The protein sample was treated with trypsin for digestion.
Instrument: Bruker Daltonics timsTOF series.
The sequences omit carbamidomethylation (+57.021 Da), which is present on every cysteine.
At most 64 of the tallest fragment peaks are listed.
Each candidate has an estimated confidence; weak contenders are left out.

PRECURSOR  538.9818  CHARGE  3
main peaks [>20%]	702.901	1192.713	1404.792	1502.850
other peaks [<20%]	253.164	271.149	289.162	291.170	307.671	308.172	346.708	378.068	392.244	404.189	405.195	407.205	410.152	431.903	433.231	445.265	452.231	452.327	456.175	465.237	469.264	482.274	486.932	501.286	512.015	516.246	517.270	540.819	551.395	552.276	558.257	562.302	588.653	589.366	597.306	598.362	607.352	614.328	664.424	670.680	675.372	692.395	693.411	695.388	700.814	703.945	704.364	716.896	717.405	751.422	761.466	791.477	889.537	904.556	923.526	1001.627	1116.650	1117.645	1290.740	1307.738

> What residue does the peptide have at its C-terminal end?
It is arginine (R).

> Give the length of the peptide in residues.
The peptide has 15 residues.

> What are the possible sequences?
LPPDLRPLVPLDGGR
Probability: 99%

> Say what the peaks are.
271.149 y3-H2O, 289.162 y3, 307.671 y6^2, 346.708 b6^2, 404.189 y4, 482.274 PDLR internal, 501.286 y14^3, 517.270 y5, 597.306 y6-NH3, 614.328 y6, 675.372 b6-NH3, 692.395 b13^2, 695.388 y7-H2O, 702.901 y13^2, 751.422 y14^2, 923.526 y9, 1001.627 b9, 1192.713 y11, 1290.740 y12-NH3, 1307.738 y12, 1404.792 y13